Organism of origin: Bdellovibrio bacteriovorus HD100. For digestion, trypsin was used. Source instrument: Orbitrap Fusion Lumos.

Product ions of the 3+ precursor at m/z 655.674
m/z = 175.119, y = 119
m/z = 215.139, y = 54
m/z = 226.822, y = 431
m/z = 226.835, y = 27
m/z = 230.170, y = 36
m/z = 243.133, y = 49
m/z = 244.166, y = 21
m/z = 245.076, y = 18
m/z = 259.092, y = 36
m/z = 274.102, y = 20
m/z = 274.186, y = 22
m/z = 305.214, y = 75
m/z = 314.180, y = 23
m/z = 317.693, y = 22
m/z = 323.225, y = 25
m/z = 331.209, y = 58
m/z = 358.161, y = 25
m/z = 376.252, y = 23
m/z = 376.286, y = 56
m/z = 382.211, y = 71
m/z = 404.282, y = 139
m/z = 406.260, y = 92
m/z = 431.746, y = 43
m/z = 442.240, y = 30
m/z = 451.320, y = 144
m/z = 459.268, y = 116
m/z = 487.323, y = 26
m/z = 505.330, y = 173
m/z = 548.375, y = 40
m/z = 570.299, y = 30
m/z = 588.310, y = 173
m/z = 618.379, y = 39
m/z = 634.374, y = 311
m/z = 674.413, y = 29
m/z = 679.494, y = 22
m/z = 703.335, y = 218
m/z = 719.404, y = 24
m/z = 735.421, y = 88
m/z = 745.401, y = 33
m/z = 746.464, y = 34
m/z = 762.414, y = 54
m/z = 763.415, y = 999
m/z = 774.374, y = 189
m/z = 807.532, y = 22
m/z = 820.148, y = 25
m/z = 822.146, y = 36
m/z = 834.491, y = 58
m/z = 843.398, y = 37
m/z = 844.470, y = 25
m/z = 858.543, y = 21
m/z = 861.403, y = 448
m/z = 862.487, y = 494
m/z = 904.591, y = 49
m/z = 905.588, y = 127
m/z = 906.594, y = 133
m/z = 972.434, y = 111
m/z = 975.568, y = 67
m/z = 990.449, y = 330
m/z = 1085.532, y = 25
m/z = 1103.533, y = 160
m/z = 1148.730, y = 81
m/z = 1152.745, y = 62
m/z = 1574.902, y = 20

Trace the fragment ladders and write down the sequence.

Given a precursor m/z of 655.674 and a charge of 3+, the neutral mass equals 1964.000 Da.

y series read C-terminus first; origin at water plus a proton (19.018):
y1 175.119: +156.101 = R
y2 274.186: +99.067 = V
y3 331.209: +57.023 = G
y4 459.268: +128.059 = Q
y5 588.310: +129.042 = E
y6 703.335: +115.025 = D
y7 774.374: +71.039 = A
y8 861.403: +87.029 = S
y9 990.449: +129.046 = E
y10 1103.533: +113.084 = L/I
Taking the last y ion from MH+ leaves 861.47 = a gap (residues unknown)

The b series is read from the N-terminus and starts from a proton (1.007):
b1 406.260: +405.253 = T with the terminal +304.21
b2 505.330: +99.070 = V
b3 634.374: +129.044 = E
b4 763.415: +129.041 = E
b5 862.487: +99.072 = V
b6 975.568: +113.081 = L/I

The assignment is (tmtpro)-TVEEVLESADEQGVR, and calculation gives its mass as 1964.002 Da. The masses do not tell L from I, so that choice is not read from the ladders.

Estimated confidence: 0.99
What each peak is: 175.119 is y1, 215.139 is internal-LE-CO, 243.133 is internal-LE, 245.076 is internal-DE, 259.092 is internal-EE, 274.102 is internal-SAD, 274.186 is y2, 305.214 is intact tag, 314.180 is y3-NH3, 331.209 is y3, 358.161 is internal-VEE, 406.260 is b1, 442.240 is y4-NH3, 459.268 is y4, 487.323 is b2-H2O, 505.330 is b2, 570.299 is y5-H2O, 588.310 is y5, 634.374 is b3, 703.335 is y6, 735.421 is a4, 745.401 is b4-H2O, 763.415 is b4, 774.374 is y7, 834.491 is a5, 843.398 is y8-H2O, 844.470 is b5-H2O, 861.403 is y8, 862.487 is b5, 972.434 is y9-H2O, 975.568 is b6, 990.449 is y9, 1103.533 is y10